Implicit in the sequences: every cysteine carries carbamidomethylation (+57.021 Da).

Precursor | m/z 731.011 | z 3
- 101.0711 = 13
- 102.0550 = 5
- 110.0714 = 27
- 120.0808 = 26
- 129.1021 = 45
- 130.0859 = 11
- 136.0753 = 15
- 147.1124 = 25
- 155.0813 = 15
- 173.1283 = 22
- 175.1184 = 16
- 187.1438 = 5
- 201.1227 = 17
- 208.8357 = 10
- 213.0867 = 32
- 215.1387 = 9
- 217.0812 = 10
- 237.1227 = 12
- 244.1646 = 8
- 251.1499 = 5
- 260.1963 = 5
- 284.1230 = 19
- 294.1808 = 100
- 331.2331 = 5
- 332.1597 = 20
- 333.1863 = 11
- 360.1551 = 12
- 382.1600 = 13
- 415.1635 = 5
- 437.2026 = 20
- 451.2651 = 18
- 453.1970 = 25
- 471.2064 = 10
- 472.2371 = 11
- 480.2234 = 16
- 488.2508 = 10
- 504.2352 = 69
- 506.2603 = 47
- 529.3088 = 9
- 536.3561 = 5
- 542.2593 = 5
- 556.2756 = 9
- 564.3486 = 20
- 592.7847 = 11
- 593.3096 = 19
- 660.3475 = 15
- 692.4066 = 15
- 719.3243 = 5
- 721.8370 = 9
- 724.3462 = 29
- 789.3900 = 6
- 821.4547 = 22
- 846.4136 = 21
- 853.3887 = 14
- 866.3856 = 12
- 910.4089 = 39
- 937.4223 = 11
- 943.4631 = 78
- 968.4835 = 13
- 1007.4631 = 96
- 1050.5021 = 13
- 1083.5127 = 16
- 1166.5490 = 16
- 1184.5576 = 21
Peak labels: 175.1184 = y1 +R, 333.1863 = y3 +TG, 480.2234 = y4 +M[Oxidation], 593.3096 = y5 +L, 724.3462 = y6 +M, 853.3887 = y7 +E, 910.4089 = y8 +G, 1007.4631 = y9 +P, 504.2352 = y9^2, 201.1227 = b2 +IS, 451.2651 = b4 +IH, 564.3486 = b5 +I, 692.4066 = b6 +Q, 821.4547 = b7 +E, 968.4835 = b8 +M[Oxidation], 1083.5127 = b9 +D, 542.2593 = b9^2, 1184.5576 = b10 +T, 592.7847 = b10^2, 529.3088 = y5-CH4SO, 660.3475 = y6-CH4SO, 789.3900 = y7-CH4SO, 846.4136 = y8-CH4SO, 943.4631 = y9-CH4SO, 472.2371 = y9-CH4SO^2, 1166.5490 = b10-H2O, 173.1283 = a2, 536.3561 = a5, 155.0813 = PG internal, 217.0812 = DT internal, 251.1499 = IH internal, 284.1230 = PGE internal, 415.1635 = PGEM internal, 101.0711 = imm(Q), 102.0550 = imm(E), 110.0714 = imm(H)
Best candidate: ISIHIQEM[Oxidation]DTPGEMLM[Oxidation]TGR
Probability correct: 0.99
Modified residues: oxidation on M8 and oxidation on M16; Theoretical neutral mass: 2190.0119 Da; Intensity explained: 59%; Bond coverage: 15 of 18; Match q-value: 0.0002; Taxon: Homo sapiens

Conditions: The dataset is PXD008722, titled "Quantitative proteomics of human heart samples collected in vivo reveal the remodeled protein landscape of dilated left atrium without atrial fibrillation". The sample derives from Homo sapiens. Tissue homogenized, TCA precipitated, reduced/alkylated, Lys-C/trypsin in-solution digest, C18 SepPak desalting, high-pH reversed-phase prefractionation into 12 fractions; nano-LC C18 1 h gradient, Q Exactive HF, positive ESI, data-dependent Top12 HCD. Sample details: material: right atrium biopsy; clinical group: mitral valve regurgitation; fraction: 9. The protease here was trypsin. For these spectra the fragmentation method was HCD.